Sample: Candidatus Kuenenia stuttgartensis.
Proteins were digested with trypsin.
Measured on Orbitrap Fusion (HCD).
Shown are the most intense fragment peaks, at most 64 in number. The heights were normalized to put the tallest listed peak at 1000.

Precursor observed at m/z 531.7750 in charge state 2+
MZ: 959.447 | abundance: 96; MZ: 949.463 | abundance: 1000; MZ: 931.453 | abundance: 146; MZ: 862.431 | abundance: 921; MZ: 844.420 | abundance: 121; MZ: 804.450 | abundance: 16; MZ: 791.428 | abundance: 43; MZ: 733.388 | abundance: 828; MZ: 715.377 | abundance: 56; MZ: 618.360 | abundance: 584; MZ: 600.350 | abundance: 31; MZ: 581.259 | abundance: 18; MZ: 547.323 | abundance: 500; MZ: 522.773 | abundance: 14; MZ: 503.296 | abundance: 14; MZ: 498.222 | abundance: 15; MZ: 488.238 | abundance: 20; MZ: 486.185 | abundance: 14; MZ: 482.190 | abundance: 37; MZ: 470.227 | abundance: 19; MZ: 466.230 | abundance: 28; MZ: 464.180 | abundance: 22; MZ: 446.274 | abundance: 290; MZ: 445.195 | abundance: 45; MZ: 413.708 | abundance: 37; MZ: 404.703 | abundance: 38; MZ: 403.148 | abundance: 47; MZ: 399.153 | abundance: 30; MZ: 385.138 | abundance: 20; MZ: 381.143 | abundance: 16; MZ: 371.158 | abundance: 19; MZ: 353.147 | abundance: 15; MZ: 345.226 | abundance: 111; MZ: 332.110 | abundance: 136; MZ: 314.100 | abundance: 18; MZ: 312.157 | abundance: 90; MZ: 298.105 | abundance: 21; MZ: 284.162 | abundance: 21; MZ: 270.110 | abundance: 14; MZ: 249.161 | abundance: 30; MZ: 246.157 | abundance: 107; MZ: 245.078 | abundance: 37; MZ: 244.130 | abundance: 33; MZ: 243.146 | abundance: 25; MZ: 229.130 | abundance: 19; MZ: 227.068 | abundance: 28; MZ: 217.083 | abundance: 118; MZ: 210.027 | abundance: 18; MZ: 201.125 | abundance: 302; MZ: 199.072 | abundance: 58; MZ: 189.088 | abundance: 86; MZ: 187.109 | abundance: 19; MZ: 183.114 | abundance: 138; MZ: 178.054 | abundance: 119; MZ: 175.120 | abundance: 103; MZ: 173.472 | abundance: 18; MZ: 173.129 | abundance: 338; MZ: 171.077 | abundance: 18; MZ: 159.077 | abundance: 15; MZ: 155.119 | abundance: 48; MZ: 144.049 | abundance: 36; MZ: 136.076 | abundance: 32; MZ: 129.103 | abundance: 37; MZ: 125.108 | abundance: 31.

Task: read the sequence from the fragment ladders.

With m/z 531.7750 and charge 2+, the precursor has a neutral mass of 1061.535 Da.

From the C-terminus, the y series, with water plus one proton (19.018) as its origin:
y1 175.120: +156.102 = R
y2 246.157: +71.037 = A
y3 345.226: +99.069 = V
y4 446.274: +101.048 = T
y5 547.323: +101.049 = T
y6 618.360: +71.037 = A
y7 733.388: +115.028 = D
y8 862.431: +129.043 = E
y9 949.463: +87.032 = S
How far from the last y ion to MH+? 113.08 = L/I

The b ions, taken from the N-terminus, build up from a proton (1.007):
b2 201.125: +200.118 = maybe L/I + S, or T + V; order not shown
b4 445.195: +244.070 = maybe D + E, or M(+15.99) + P; order not shown

With a calculated mass of 1061.535 Da, LSEDATTVAR is the matched peptide. The steps do not tell L from I, so the letters chosen there are not shown by the ladders.

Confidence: 99%
Fragment ions: {"949.46": "y9", "862.43": "y8", "733.39": "y7", "618.36": "y6", "547.32": "y5", "173.13": "a2", "201.13": "b2", "446.27": "y4", "931.45": "y9-H2O", "183.11": "b2-H2O", "332.11": "int SED", "844.42": "y8-H2O", "217.08": "int SE", "345.23": "y3", "246.16": "y2", "175.12": "y1", "312.16": "b3-H2O", "189.09": "int SE-CO", "199.07": "int SE-H2O", "715.38": "y7-H2O", "403.15": "int SEDA", "445.20": "b4", "245.08": "int ED", "600.35": "y6-H2O", "466.23": "y9-H2O++", "227.07": "int ED-H2O", "229.13": "y2-NH3", "314.10": "int SED-H2O", "498.22": "b5-H2O", "522.77": "p-H2O++"}